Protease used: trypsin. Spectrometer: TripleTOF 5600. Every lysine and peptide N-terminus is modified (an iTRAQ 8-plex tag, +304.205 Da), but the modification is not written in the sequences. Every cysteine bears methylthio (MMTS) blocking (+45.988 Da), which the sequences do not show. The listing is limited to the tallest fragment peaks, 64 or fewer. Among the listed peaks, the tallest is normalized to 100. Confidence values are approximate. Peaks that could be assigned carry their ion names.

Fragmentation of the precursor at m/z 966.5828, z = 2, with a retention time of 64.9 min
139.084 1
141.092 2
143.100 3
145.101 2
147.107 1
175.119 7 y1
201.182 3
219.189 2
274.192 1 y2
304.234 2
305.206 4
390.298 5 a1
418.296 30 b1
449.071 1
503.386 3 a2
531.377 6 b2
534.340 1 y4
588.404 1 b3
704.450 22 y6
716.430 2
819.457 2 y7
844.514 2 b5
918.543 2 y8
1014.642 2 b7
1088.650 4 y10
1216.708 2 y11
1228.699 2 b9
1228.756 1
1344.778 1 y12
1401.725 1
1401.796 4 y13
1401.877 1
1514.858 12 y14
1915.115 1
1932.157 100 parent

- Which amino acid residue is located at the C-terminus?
  Arginine (R)

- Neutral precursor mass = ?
  That works out to 1931.151 Da: (m/z − 1.00728) × 2.

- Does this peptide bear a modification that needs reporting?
  The answer is no.

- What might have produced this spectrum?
  LIGQQGLVDGLFLVR, 0.99

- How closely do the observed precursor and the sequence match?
  theoretical_mz=966.5828; error=0.0 ppm.

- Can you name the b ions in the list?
  b1, b2, b3, b5, b7 and b9.

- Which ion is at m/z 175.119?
  That's y1 at m/z 175.119, in other words the last residue (R), charge 1+.

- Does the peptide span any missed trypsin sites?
  No.